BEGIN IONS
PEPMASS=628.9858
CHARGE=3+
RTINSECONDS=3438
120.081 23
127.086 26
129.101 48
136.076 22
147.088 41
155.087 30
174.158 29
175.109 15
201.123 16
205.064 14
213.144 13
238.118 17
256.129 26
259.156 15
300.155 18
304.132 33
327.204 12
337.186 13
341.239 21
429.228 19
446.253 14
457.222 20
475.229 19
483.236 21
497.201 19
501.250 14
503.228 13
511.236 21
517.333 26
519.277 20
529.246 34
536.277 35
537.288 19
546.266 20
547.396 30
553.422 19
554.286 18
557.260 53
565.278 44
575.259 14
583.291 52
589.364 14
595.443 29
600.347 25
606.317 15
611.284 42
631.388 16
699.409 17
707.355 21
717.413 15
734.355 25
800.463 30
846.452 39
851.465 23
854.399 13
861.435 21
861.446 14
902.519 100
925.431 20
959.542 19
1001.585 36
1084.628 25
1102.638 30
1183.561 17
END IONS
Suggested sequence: M(+15.99)GVPIYGILAM(+15.99)TATATDK
ID confidence: very likely
Alternatives: none in contention
Monoisotopic mass: 1883.9373 Da
Precursor mass error: -0.9 ppm
Cleavages seen: 7 of 17
Precursor neutral mass: 1883.936 Da
Stretches of unproven order: M1-G2, P4-G7, A13-K18
Fragment annotation:
m/z 129.10: y1-H2O+
m/z 304.13: b3+
m/z 734.36: b7+
m/z 136.08: imm(Y)
m/z 707.36: y7+
m/z 861.44: y9-CH4SO+
m/z 925.43: y9+
m/z 606.32: y6+
m/z 205.06: b2+
m/z 337.19: b4-CH4SO+
m/z 854.40: y8+
Likely interfering peptide: GPTVTEILEGLK, charge 2, m/z 628.86; its peaks: b3+ 256.13, y8+ 902.52, y9+ 1001.59, y10+ 1102.64

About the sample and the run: For digestion, trypsin was used.